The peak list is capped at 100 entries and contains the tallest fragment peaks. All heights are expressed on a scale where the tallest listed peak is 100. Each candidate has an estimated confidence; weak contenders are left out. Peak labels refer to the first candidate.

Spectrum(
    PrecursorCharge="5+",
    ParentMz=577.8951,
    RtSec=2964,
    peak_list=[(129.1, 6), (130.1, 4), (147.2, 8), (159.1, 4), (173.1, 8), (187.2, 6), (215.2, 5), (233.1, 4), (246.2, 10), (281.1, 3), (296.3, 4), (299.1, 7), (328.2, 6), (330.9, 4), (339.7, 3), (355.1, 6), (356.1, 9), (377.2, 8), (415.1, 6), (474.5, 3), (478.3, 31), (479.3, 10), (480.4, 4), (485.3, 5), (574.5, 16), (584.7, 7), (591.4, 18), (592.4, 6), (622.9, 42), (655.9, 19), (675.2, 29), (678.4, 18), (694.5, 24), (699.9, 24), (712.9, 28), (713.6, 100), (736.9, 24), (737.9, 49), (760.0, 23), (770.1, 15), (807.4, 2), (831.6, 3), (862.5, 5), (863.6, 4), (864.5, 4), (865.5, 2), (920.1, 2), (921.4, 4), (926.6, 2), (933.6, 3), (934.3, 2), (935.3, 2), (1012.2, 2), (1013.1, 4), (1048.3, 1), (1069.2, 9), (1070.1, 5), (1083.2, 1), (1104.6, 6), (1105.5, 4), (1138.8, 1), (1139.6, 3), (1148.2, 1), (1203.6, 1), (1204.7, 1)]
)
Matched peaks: 147.2 y1; 246.2 y2; 377.2 y3; 478.3 y4; 591.4 y5; 296.3 y5²⁺; 678.4 y6; 339.7 y6²⁺; 921.4 y9; 299.1 b3; 1104.6 b10; 1203.6 b11; 770.1 b14²⁺; 933.6 b17²⁺; 622.9 b17³⁺; 655.9 b18³⁺; 1069.2 b20²⁺; 736.9 b21³⁺; 129.1 y1-H2O; 574.5 prec-H2O⁵⁺; 479.3 y4 iso1; 592.4 y5 iso1; 1105.5 b10 iso1; 1204.7 b11 iso1
Peptide call: IGQDYKGRVSVPTHPDDVGDASLTMVK
Estimated confidence: very strong
Mods: none; Calculated monoisotopic mass: 2884.4389 Da; Matched intensity: 40%; Backbone bonds with an ion: 13 of 26; Protein: Versican core protein (Vcan, Q62059); Organism: Mus musculus; Order not shown by the fragments: I1-Q3, D4-S10, P12-H14, P15-D17, G19-D20

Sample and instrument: Sample species: Mus musculus. Recorded for this sample: strain: Swiss; material: brain synaptic membrane fraction; time: postnatal day 15; extract: immunoprecipitation, on-bead tryptic digest. The protein sample was treated with trypsin for digestion. These are HCD spectra acquired on Orbitrap Fusion Lumos. Fragment m/z values are accurate only to about 0.5.